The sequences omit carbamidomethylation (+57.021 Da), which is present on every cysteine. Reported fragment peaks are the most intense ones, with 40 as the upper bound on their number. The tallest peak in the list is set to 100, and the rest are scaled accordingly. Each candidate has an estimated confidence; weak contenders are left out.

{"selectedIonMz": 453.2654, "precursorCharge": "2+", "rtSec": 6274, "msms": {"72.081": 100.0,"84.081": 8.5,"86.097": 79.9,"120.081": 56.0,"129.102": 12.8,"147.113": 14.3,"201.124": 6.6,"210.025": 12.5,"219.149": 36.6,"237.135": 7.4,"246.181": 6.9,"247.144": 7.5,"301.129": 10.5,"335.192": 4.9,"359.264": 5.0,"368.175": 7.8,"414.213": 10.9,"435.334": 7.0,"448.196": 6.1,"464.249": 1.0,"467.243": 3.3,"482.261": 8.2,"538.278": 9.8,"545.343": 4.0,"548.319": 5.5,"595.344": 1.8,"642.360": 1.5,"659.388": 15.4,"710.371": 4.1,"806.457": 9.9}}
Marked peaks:
147.113: y1 +K
246.181: y2 +V
359.264: y3 +L
545.343: y4 +W
659.388: y5 +N
806.457: y6 +F
247.144: b2 +VF
129.102: y1-H2O
642.360: y5-NH3
219.149: a2
301.129: int(NW)
414.213: int(NWL)
448.196: int(FNW)
72.081: immonium V
84.081: immonium K-NH3
86.097: immonium L/I
120.081: immonium F
Interpretation: VFNWLVK
Confidence: 99%
PTMs: none
Chemical formula: C46H68N10O9
Calculated monoisotopic mass: 904.5171 Da
Precursor error: -0.9 ppm
Matched intensity: 83%
Cleavages seen: 6 of 6
Source protein: Myosin-4 (unc-54, P02566)
Position in protein: 433-439
Protein's organism: Caenorhabditis elegans
Neutral mass: 904.516 Da
Probably co-isolated: VHMVAIDIFTSK [z=3] - b2 237.135, y3 335.192, b3 368.175, b4 467.243, y4 482.261, b5 538.278, y5 595.344, y6 710.371

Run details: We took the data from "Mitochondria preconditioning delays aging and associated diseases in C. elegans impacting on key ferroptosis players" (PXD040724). Material from Caenorhabditis elegans was analysed. About 4000 worms per sample lysed with a TissueLyser II, in-solution tryptic digestion, micro-SPE clean-up, LC-MS/MS on a Q Exactive. Experimental condition: material: whole worms; extract: tryptic digest of worm lysate. Proteins were cut into peptides with trypsin. Instrument used: Q Exactive.